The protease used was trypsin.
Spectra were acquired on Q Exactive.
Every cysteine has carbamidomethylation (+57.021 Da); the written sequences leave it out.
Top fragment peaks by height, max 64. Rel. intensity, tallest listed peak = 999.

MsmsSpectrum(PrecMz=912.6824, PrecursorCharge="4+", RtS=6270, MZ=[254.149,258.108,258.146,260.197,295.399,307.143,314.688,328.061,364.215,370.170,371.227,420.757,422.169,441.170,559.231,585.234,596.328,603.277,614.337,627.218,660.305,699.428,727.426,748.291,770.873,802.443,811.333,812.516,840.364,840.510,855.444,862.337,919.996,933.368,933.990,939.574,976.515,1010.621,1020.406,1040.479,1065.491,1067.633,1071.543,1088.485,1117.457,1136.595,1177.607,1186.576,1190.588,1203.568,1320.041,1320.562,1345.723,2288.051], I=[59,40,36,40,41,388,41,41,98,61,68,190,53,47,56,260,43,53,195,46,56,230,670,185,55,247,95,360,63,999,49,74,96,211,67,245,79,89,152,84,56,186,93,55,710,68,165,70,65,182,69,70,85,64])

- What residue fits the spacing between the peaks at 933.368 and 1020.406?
  The gap comes to 87.038. The residue that fits is serine (S), residue mass 87.032.

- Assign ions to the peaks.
  y2 +CK: 307.14
y3 +D: 422.17
y4 +Y: 585.23
y5 +Y: 748.29
y6 +N: 862.34
y7 +A: 933.37
y8 +S: 1020.41
y9 +P: 1117.46
y9(2+): 559.23
b6: 614.34
b7 +L: 727.43
b7(2+): 364.22
b8 +L: 840.51
b8(2+): 420.76
b9 +V: 939.57
b10 +A: 1010.62
b11 +G: 1067.63
b13 +YD: 1345.72
b20(2+): 1071.54
b6-H2O: 596.33
b22-NH3(2+): 1177.61
a7: 699.43
a8: 812.52
internal-PSAN: 370.17

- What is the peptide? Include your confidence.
  RPFGVGLLVAGYDTQGPHIYQTCPSANYYDCK
Confidence: almost certain, 99%
Alternatives: nothing close

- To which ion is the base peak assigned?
  The m/z 840.510 peak is b8, meaning the first 8 residues (RPFGVGLL), charge 1+.

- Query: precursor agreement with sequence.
  Computed m/z 912.6816, giving +0.9 ppm error.

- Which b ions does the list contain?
  b6, b7, b8, b9, b10, b11, b13 and b20.

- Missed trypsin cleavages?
  No site was missed.